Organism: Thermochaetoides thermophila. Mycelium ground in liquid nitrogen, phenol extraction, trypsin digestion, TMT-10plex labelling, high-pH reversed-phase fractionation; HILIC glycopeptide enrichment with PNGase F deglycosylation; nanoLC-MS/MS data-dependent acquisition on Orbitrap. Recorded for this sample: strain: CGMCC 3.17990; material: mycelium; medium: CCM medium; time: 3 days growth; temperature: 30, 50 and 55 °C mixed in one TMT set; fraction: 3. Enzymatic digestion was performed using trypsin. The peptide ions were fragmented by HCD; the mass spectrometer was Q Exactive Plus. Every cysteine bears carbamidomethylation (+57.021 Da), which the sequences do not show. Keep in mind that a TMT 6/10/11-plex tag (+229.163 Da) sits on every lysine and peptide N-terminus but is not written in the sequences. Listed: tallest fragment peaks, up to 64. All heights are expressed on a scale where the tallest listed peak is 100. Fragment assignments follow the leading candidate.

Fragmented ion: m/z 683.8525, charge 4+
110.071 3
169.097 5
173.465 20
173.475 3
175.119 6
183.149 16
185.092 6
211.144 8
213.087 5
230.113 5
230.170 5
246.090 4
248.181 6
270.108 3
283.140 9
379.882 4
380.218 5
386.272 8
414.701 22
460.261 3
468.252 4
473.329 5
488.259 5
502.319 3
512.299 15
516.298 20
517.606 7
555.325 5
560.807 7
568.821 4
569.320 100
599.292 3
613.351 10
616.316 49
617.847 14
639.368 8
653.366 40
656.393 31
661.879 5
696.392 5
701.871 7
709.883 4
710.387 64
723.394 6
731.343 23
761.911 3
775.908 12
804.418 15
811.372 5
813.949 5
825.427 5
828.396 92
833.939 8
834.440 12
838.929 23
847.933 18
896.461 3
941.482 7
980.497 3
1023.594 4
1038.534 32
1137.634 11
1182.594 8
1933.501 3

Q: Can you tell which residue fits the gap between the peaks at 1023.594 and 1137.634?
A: The interval measures 114.040 and matches asparagine (N), residue mass 114.043.

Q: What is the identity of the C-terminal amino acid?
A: Arginine, i.e. R.

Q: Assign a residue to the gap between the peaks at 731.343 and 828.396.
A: Delta = 97.053; match: proline (P) (residue mass 97.053).

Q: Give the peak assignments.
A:
ion	m/z
y1 +R	175.119
y4 +GQQ	488.259
y6 +GA	616.316
y7 +D	731.343
y8 +P	828.396
y8 2+	414.701
y9 +L	941.482
y10 +P	1038.534
y12 +GS	1182.594
b1 +R	386.272
b7	1023.594
b7 2+	512.299
b8 +N	1137.634
b8 2+	569.320
b9 2+ +P	617.847
b10 2+ +A	653.366
b11 2+ +N	710.387
b12 2+ +M	775.908
b13 2+ +G	804.418
b14 2+ +S	847.933
b15 2+ +P	896.461
y6-NH3	599.292
y8-NH3	811.372
b8-NH3 2+	560.807
b11-NH3 2+	701.871
b14-H2O 2+	838.929
internal PA	169.097
internal PL-CO	183.149
internal SP	185.092
internal PL	211.144
internal PD	213.087
internal NM	246.090
internal PDG	270.108
internal PGQ	283.140
tag ion	230.170

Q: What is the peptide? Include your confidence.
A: RPGQQLNNPANMGSPLPDGAGQQR
Reliability: 99%